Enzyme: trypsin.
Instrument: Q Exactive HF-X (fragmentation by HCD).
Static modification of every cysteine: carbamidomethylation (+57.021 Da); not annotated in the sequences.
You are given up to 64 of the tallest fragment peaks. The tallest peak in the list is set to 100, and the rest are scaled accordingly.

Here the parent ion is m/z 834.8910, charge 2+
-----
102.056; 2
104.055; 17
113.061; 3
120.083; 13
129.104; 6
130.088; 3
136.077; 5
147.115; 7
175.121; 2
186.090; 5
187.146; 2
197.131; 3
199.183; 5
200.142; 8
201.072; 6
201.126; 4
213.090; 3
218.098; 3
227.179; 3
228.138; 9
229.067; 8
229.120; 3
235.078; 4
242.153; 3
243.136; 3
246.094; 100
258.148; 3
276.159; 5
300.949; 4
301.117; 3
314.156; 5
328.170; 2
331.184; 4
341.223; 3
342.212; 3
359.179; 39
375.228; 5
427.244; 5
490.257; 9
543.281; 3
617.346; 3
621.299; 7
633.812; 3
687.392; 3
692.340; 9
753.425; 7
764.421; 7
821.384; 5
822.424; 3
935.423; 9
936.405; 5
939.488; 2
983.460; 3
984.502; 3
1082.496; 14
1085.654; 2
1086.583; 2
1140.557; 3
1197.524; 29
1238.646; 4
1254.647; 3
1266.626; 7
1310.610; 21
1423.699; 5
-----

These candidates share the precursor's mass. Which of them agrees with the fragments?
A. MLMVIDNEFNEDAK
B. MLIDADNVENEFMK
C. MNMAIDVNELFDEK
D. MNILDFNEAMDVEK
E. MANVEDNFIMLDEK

D, that is, MNILDFNEAMDVEK. The counts of b and y ions that match are 1 for A, 1 for B, 4 for C, 14 for D and 2 for E.

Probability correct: 0.90
Matched peaks:
- imm. E, 102.056
- imm. M, 104.055
- imm. F, 120.083
- y1-H2O, 129.104
- y1-NH3, 130.088
- y1, 147.115
- int. IL-CO, 199.183
- int. NI-CO, 200.142
- int. LD-CO, 201.126
- a2, 218.098
- int. IL, 227.179
- int. NI, 228.138
- b2-NH3, 229.067
- int. LD, 229.120
- b2, 246.094
- y2-H2O, 258.148
- y2, 276.159
- a3, 331.184
- int. NIL, 341.223
- b3, 359.179
- y3, 375.228
- y4, 490.257
- y5, 621.299
- y6, 692.340
- y7, 821.384
- y8, 935.423
- y9, 1082.496
- y10, 1197.524
- y11, 1310.610
- y12, 1423.699
Probable second peptide in the scan: LRPSYFPFTEPSVEVDVSCFK/3 at m/z 835.42, with b5 617.346, b6 764.421, y8 983.460, y11 1266.626